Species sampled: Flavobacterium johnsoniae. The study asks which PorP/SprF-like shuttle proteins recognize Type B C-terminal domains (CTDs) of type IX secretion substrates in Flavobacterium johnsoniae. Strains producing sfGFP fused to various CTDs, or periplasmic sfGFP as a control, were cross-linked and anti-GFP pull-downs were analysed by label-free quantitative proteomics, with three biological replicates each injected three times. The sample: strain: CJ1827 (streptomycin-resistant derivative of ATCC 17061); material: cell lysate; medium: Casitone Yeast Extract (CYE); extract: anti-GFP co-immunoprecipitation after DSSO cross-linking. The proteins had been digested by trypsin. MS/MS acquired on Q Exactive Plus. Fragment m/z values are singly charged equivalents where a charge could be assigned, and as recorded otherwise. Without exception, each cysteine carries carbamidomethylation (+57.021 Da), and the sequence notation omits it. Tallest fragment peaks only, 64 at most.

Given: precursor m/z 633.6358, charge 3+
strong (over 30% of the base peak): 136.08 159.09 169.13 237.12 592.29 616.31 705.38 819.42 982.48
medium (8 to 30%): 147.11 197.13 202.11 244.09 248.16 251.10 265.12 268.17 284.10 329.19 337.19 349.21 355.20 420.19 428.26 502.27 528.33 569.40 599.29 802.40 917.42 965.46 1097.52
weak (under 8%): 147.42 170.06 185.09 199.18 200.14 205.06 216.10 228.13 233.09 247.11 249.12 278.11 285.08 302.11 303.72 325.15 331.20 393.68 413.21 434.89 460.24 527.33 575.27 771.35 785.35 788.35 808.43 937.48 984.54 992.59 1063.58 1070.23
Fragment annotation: Y immonium (136.08), y(1)+ (147.11), W immonium (159.09), a(2)+ (169.13), b(2)+ (197.13), int NI-CO (200.14), int NE-CO (216.10), int NI (228.13), int NE (244.09), y(2)+ (248.16), b(3)+ (268.17), int YN (278.11), int WD (302.11), y(3)-H2O+ (331.20), b(4)-H2O+ (337.19), y(3)+ (349.21), b(4)+ (355.20), int ASFN (420.19), y(4)-H2O+ (460.24), b(5)+ (502.27), y(5)-NH3+ (575.27), y(5)+ (592.29), b(6)-NH3+ (599.29), b(6)+ (616.31), y(6)+ (705.38), b(7)-NH3+ (785.35), b(7)+ (802.40), y(7)+ (819.42), b(8)+ (917.42), y(8)-NH3+ (965.46), y(8)+ (982.48), y(9)+ (1097.52)
Proposed peptide: PVASFNWDYNINETTK (almost certain)
Modified residues: none
Calculated mass: 1897.8846 Da
Backbone bonds with an ion: 13 of 15
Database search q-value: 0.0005
Order taken from the database: P1-V2, N12-E13